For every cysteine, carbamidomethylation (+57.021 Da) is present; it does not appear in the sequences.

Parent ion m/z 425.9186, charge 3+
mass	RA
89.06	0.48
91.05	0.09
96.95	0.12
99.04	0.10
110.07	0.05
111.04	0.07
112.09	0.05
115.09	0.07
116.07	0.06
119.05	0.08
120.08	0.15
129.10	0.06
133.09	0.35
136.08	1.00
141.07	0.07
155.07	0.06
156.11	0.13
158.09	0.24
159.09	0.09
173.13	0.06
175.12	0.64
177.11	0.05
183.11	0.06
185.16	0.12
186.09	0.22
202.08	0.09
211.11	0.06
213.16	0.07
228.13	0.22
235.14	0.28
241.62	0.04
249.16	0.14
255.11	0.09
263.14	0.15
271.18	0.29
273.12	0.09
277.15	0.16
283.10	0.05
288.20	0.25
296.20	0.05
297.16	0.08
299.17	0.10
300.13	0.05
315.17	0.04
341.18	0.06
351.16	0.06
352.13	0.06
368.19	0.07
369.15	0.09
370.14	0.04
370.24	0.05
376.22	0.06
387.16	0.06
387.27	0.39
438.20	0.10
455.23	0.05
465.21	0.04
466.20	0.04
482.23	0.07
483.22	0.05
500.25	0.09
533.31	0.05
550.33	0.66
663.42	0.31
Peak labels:
112.09,imm. R-NH3
136.08,imm. Y
158.09,y1-NH3
175.12,y1
185.16,int VI-CO
186.09,int NA
202.08,int NS
211.11,b2-NH3
213.16,int VI
228.13,b2
235.14,int YV-CO
249.16,int LY-CO
255.11,int ANS-H2O
263.14,int YV
271.18,a3
273.12,int ANS
277.15,int LY
288.20,y2
297.16,int NSL-H2O
299.17,b3
300.13,int NAN
315.17,int NSL
370.24,y3-NH3
376.22,int LYV
387.16,int NANS
387.27,y3
482.23,b5-H2O
483.22,b5-NH3
500.25,b5
533.31,y4-NH3
550.33,y4
663.42,y5
Peptide: INANSLLYVIR
Posterior probability: 0.99
Alternatives: none close
PTMs: none; Precursor error: -0.5 ppm; Explained intensity: 68%; Cleavages seen: 8 of 10; Neutral mass: 1274.734 Da; Specificity: one end was not made by the enzyme; Order not fixed by the main ion series: I1-N2, N4-S5

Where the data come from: Digested with trypsin. Fragmentation method: HCD.